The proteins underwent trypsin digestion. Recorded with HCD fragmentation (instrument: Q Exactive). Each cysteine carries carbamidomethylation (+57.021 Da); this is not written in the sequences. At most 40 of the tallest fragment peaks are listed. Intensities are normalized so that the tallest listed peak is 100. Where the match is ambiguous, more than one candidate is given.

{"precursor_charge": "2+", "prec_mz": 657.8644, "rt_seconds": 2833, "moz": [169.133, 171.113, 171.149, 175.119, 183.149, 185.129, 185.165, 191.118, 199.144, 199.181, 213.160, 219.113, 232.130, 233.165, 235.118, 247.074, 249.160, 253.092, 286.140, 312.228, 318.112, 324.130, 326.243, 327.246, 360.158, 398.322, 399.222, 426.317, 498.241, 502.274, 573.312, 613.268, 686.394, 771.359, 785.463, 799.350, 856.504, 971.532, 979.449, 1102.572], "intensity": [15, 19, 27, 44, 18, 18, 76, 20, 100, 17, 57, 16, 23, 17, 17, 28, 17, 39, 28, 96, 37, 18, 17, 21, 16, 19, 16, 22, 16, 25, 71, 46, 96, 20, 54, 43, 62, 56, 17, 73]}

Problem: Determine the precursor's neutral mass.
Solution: 1313.714 Da; that is (m/z − 1.00728) times 2.

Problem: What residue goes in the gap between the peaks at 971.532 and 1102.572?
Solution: Between the peaks lies a gap of 131.040, matching methionine (M), for which the residue mass is 131.040.

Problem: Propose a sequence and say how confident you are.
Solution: VLMDAVLAQQAR 0.99

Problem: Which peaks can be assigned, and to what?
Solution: {"171.11": "internal AV", "175.12": "y(1)", "185.13": "internal LA", "185.17": "a(2)", "213.16": "b(2)", "247.07": "internal MD", "286.14": "internal DAV", "318.11": "internal MDA", "360.16": "internal LMD", "399.22": "internal DAVL", "502.27": "y(4)", "573.31": "y(5)", "686.39": "y(6)", "785.46": "y(7)", "856.50": "y(8)", "971.53": "y(9)", "1102.57": "y(10)"}

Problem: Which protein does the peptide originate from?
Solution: Chorismate synthase (MMYC01_208336, A0A175VV46), residues 385 to 396.